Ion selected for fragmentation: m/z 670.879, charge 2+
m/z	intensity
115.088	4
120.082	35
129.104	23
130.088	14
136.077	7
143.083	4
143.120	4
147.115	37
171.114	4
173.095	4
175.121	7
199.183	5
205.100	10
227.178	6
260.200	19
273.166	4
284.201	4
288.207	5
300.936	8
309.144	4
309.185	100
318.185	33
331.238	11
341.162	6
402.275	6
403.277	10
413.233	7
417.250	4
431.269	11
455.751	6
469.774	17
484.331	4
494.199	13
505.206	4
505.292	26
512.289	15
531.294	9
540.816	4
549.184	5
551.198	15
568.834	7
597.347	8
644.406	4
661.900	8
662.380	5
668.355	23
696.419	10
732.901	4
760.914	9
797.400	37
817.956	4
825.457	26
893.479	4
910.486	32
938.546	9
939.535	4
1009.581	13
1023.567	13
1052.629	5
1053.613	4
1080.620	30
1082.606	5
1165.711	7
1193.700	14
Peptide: FGLLIEHENIR, probability 99%
Monoisotopic mass: 1339.7248 Da
Precursor neutral mass: 1339.743 Da
Ions assigned:
115.088	4	unassigned
120.082	35	imm. F
129.104	23	unassigned
130.088	14	unassigned
136.077	7	unassigned
143.083	4	unassigned
143.120	4	unassigned
147.115	37	unassigned
171.114	4	unassigned
173.095	4	unassigned
175.121	7	y1
199.183	5	unassigned
205.100	10	b2
227.178	6	unassigned
260.200	19	unassigned
273.166	4	unassigned
284.201	4	internal-GLL
288.207	5	y2
300.936	8	unassigned
309.144	4	unassigned
309.185	100	unassigned
318.185	33	b3
331.238	11	unassigned
341.162	6	unassigned
402.275	6	unassigned
403.277	10	a4
413.233	7	unassigned
417.250	4	unassigned
431.269	11	b4
455.751	6	y7²⁺
469.774	17	unassigned
484.331	4	unassigned
494.199	13	unassigned
505.206	4	unassigned
505.292	26	unassigned
512.289	15	y8²⁺
531.294	9	y4
540.816	4	unassigned
549.184	5	unassigned
551.198	15	unassigned
568.834	7	y9²⁺
597.347	8	y10²⁺
644.406	4	unassigned
661.900	8	unassigned
662.380	5	unassigned
668.355	23	y5
696.419	10	unassigned
732.901	4	unassigned
760.914	9	unassigned
797.400	37	y6
817.956	4	unassigned
825.457	26	unassigned
893.479	4	unassigned
910.486	32	y7
938.546	9	unassigned
939.535	4	unassigned
1009.581	13	unassigned
1023.567	13	y8
1052.629	5	unassigned
1053.613	4	unassigned
1080.620	30	unassigned
1082.606	5	unassigned
1165.711	7	unassigned
1193.700	14	unassigned
Likely also present: RLLTPDEIAAIK/2 at m/z 670.41, with 147.12 = y1, 260.20 = y2, 331.24 = y3, 402.28 = y4, 484.33 = b4, 644.41 = y6, 825.46 = b7, 938.55 = b8, 1009.58 = b9, 1080.62 = b10, 1193.70 = b11

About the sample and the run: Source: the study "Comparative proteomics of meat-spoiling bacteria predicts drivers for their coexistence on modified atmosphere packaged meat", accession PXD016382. Experimental condition: material: bacterial cells; medium: meat simulation medium; time: exponential growth phase. Protein cleavage by trypsin. Measured on Q Exactive HF-X (HCD).